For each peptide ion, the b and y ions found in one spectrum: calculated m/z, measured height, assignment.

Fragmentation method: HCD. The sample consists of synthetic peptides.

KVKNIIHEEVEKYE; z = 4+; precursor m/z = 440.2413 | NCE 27
```text
• 148.060[50] (y1)
• 228.171[9] (b2)
• 292.200[5] (b5^2)
• 311.124[32] (y2)
• 321.531[9] (b8^3)
• 334.169[14] (y5^2)
• 356.266[9] (b3)
• 364.545[50] (b9^3)
• 417.271[41] (b7^2)
• 430.219[5] (y10^3)
• 439.219[55] (y3)
• 481.793[23] (b8^2)
• 510.931[14] (y12^3)
• 531.741[23] (y8^2)
• 537.635[9] (b13^3)
• 543.954[41] (y13^3)
• 546.314[64] (b9^2)
• 568.261[100] (y4)
• 588.283[50] (y9^2)
• 595.848[18] (b10^2)
• 644.825[23] (y10^2)
• 660.370[18] (b11^2)
• 667.330[41] (y5)
• 701.846[18] (y11^2)
• 796.372[14] (y6)
• 925.415[9] (y7)
```

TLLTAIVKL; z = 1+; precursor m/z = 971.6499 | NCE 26
```text
• 215.139[4] (b2)
• 260.197[9] (y2)
• 328.223[7] (b3)
• 359.265[14] (y3)
• 429.271[6] (b4)
• 472.349[7] (y4)
• 500.308[68] (b5)
• 543.386[9] (y5)
• 613.392[100] (b6)
• 644.434[10] (y6)
• 712.460[53] (b7)
• 757.518[13] (y7)
• 840.555[7] (b8)
```

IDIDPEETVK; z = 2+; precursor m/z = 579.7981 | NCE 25
```text
• 147.113[2] (y1)
• 229.118[73] (b2)
• 342.202[10] (b3)
• 347.229[3] (y3)
• 351.687[16] (y6^2)
• 409.201[2] (y7^2)
• 457.229[23] (b4)
• 465.743[9] (y8^2)
• 476.271[3] (y4)
• 605.314[2] (y5)
• 702.367[100] (y6)
• 817.394[61] (y7)
• 930.478[73] (y8)
• 1045.505[46] (y9)
```

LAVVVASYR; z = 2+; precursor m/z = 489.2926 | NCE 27
```text
• 175.119[4] (y1)
• 185.128[54] (b2)
• 284.197[48] (b3)
• 298.164[4] (y5^2)
• 338.182[3] (y2)
• 347.698[1] (y6^2)
• 383.265[20] (b4)
• 397.232[5] (y7^2)
• 425.214[13] (y3)
• 482.334[3] (b5)
• 496.251[47] (y4)
• 595.320[100] (y5)
• 694.388[87] (y6)
• 793.457[55] (y7)
• 864.494[17] (y8)
```

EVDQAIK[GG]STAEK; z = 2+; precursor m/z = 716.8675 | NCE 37
```text
• 147.113[26] (y1)
• 229.118[23] (b2)
• 276.155[20] (y2)
• 344.145[6] (b3)
• 347.193[25] (y3)
• 445.751[6] (y7^2)
• 448.240[37] (y4)
• 472.204[7] (b4)
• 535.272[100] (y5)
• 543.241[13] (b5)
• 777.410[99] (y6)
• 890.494[63] (y7)
• 961.531[68] (y8)
• 1089.590[11] (y9)
• 1204.617[28] (y10)
```

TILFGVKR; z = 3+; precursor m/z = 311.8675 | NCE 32
```text
• 175.119[45] (y1)
• 215.139[2] (b2)
• 230.156[9] (y4^2)
• 303.214[15] (y2)
• 303.690[23] (y5^2)
• 360.232[4] (y6^2)
• 402.282[8] (y3)
• 459.304[100] (y4)
• 606.372[74] (y5)
• 719.456[9] (y6)
```